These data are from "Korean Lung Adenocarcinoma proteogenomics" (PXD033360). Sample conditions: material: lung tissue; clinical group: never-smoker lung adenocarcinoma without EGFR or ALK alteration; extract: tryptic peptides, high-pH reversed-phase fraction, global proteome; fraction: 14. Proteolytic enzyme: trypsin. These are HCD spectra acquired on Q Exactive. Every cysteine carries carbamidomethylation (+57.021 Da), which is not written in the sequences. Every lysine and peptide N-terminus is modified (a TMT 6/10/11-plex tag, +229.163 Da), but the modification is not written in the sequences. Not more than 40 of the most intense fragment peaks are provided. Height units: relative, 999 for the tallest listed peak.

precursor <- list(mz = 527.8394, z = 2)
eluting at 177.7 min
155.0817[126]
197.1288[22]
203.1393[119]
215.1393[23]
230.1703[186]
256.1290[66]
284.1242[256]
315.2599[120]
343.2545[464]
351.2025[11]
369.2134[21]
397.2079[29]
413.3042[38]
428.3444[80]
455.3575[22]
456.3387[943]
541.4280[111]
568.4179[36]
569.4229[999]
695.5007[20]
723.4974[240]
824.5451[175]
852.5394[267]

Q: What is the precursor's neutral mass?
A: With 1.00728 as the proton mass, (m/z − 1.00728) × 2 = 1053.664 Da.

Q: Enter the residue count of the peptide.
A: 8 residues in total.

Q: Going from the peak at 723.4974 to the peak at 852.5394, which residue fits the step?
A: Gap of 129.0420 observed, consistent with residue mass 129.0426 for glutamate (E).

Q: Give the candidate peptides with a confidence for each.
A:
- LLLPGELA (0.95)

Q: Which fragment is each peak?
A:
m/z 155.0817: internal PG
m/z 203.1393: y_2
m/z 230.1703: intact tag
m/z 284.1242: internal PGE
m/z 315.2599: a_1
m/z 343.2545: b_1
m/z 397.2079: internal LPGE
m/z 428.3444: a_2
m/z 456.3387: b_2
m/z 541.4280: a_3
m/z 569.4229: b_3
m/z 695.5007: a_5
m/z 723.4974: b_5
m/z 824.5451: a_6
m/z 852.5394: b_6

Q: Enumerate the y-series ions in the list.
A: y2.

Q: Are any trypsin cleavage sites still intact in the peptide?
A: There are none.